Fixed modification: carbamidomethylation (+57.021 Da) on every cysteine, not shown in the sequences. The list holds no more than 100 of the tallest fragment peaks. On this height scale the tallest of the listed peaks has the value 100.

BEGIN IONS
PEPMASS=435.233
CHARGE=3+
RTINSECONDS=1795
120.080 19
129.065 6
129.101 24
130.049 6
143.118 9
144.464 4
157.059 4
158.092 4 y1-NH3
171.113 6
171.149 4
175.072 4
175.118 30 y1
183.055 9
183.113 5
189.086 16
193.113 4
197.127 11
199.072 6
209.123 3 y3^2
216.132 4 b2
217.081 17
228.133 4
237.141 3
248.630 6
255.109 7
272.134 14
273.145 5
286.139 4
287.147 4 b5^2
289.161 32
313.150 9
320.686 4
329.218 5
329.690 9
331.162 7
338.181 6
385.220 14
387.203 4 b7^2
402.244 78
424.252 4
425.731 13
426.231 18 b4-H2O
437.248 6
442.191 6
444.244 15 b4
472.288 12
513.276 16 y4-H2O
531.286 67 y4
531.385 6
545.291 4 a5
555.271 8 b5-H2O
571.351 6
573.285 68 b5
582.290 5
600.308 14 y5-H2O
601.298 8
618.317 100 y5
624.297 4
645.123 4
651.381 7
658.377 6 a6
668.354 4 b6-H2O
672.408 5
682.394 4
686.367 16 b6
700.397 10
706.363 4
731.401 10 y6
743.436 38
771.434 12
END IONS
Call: SKVEELSNELR
Certainty: 0.99
PTMs: none; Intensity explained: 43%; Cleavages seen: 7 of 10; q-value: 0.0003; Source protein: Protein bicaudal D homolog (bicd-1, V6CJ04); Position in protein: 638-648; Taxon: Caenorhabditis elegans

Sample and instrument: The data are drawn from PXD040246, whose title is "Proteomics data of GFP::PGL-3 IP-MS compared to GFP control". Organism of origin: Caenorhabditis elegans. Sample details: material: embryos; treatment: heat stress (26 °C); extract: GFP-Trap immunoprecipitation. The peptides come from proteins digested with trypsin. Instrument: Orbitrap Exploris 480, HCD.